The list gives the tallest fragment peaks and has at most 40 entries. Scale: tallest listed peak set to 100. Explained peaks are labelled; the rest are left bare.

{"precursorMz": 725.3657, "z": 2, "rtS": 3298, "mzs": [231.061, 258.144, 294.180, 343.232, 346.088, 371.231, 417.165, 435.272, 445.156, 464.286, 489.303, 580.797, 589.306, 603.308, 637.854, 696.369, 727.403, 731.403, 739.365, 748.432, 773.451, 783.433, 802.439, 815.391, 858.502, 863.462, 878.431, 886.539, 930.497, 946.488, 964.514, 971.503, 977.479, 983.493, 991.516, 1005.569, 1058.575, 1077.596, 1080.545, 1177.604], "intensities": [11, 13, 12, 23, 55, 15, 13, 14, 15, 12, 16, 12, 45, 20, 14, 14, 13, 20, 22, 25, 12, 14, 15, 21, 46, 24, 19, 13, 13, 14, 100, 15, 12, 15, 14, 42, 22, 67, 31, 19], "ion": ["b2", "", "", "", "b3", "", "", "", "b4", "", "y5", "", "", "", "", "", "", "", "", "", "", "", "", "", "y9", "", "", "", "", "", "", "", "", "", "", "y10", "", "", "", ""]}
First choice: DDDVFGAQIIGTAK
Confidence: 90%
Mods: none
Molecular formula: C63H100N16O23
Calculated monoisotopic mass: 1448.7147 Da
Precursor error: +1.5 ppm
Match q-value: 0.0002
Stretches of unproven order: G6-I9, I10-K14
Probable second peptide in the scan: LGSILTDGQVGIFK (2+, m/z 724.41): b3 258.144, y2 294.180, b4 371.231, y4 464.286, y7 748.432, y8 863.462, y9 964.514, y10 1077.596

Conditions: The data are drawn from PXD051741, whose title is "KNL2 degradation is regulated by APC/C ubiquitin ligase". Sample origin: Arabidopsis thaliana. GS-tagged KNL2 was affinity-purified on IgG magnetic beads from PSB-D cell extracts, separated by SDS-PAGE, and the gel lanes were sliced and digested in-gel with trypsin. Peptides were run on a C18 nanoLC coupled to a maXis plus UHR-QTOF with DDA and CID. Proteolytic enzyme: trypsin. The mass spectrometer was maXis.